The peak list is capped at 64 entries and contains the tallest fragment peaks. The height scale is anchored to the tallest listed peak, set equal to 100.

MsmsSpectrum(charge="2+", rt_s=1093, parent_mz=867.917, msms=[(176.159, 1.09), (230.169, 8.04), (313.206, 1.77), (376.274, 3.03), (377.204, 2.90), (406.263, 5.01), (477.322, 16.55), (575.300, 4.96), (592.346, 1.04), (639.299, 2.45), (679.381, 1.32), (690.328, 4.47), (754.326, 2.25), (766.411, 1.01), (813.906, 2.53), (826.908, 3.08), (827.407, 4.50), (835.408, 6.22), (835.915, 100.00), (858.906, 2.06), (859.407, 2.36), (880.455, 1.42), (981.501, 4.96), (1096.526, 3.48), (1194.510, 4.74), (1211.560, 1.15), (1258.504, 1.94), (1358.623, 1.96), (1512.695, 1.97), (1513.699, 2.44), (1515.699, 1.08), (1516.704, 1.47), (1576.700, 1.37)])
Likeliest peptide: (tmt)-M(ox)FDDTNSSDTK(tmt) (almost certain, 99%)
Mods: a TMT 6/10/11-plex tag on the N-terminus, oxidation on M1 and a TMT 6/10/11-plex tag on K11
Molecular formula: C66[13C]8H117N15[15N]2O28S
Calculated monoisotopic mass: 1733.8184 Da
Matched intensity: 84%
Cleavages seen: 10 of 10
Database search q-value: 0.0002
Protein match: HyaD/HybD family hydrogenase maturation endopeptidase (hybD, A0A6P1ZK69)
Location: 1-11
Taxon: Oceanidesulfovibrio marinus
Fragment matches: intact tag 230.169, y1 376.274, b1 377.204, y2 477.322, b3-CH4SO 575.300, y3 592.346, b3 639.299, y4 679.381, b4-CH4SO 690.328, b4 754.326, y5 766.411, precursor-CH4SO^2 835.915, precursor-H2O^2 858.906, precursor-NH3^2 859.407, y6 880.455, y7 981.501, y8 1096.526, b9-CH4SO 1194.510, y9 1211.560, b9 1258.504, y10 1358.623

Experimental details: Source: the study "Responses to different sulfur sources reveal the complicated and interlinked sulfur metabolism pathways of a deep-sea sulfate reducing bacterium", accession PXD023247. The sample originates from Oceanidesulfovibrio marinus. Sample details: run type: fraction series; strain: CS1; material: cells. Digestion protease: trypsin. The mass spectrometer used was Q Exactive Plus, with HCD as the fragmentation method.